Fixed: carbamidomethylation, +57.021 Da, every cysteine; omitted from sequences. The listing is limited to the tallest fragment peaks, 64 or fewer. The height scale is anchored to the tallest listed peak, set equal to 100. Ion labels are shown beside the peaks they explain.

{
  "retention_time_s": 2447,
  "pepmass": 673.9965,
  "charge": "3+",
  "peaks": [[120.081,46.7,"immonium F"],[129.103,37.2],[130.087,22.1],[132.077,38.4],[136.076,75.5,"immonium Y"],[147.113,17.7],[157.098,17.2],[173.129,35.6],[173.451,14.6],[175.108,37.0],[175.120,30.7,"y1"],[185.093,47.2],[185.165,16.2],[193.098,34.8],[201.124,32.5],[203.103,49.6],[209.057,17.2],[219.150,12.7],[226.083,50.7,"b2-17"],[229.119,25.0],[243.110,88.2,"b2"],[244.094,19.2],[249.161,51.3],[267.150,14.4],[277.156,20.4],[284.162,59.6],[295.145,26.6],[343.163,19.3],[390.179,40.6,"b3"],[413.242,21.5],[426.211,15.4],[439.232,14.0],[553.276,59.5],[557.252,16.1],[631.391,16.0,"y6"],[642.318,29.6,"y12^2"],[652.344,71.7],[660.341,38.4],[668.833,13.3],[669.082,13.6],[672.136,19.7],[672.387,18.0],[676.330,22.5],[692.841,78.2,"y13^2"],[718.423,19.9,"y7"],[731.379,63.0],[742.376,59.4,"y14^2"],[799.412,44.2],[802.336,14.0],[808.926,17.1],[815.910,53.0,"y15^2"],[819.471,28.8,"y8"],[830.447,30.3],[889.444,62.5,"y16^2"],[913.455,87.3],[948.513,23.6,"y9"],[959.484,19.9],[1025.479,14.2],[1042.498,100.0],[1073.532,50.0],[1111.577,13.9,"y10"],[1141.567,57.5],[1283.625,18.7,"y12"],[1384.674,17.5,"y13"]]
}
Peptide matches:
  NQFFVTGDYETSSGALKR	near certain, 99%
Mods: none; Intensity explained: 34%; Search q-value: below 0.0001; Precursor neutral mass: 2018.968 Da; Stretches of unproven order: N1-Q2, G7-D8, S13-K17

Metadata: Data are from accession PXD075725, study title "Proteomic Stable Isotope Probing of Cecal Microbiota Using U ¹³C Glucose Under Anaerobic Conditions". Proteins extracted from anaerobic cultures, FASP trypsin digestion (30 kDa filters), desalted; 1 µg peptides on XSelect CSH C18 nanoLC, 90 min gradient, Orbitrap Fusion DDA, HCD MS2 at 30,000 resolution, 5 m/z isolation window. Sample details: organism: mouse cecal microbiota; treatment: 100% U-13C glucose labelling; medium: deoxygenated M9 medium with 0.3 g/L sodium thioglycolate; setting: anaerobic incubation. The sample was digested using trypsin. Tandem mass spectra were obtained on Orbitrap Fusion Lumos by means of HCD fragmentation.